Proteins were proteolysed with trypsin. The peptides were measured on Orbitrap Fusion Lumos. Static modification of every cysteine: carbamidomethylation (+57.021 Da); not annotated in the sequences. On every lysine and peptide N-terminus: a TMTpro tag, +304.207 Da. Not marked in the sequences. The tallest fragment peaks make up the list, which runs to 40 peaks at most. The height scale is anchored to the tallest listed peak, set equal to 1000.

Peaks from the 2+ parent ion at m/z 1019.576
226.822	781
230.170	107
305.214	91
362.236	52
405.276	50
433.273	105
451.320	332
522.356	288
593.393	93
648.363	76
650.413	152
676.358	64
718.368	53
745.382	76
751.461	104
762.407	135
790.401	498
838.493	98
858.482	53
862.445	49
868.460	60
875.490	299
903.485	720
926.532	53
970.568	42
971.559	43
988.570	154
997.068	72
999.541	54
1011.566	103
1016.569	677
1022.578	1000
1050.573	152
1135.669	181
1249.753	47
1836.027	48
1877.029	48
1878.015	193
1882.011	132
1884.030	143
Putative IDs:
#1 GAS(fo)QNIIPSSTGAAK [80%]
Observed mass: 2037.137 Da
Explained peaks:
305.214  whole tag
362.236  b1
405.276  a2
433.273  b2
451.320  y1
522.356  y2
593.393  y3
648.363  a4
650.413  y4
676.358  b4
751.461  y5
762.407  a5
790.401  b5
838.493  y6
875.490  a6
903.485  b6
988.570  a7
999.541  b7-NH3
1016.569  b7
1022.578  y8
1135.669  y9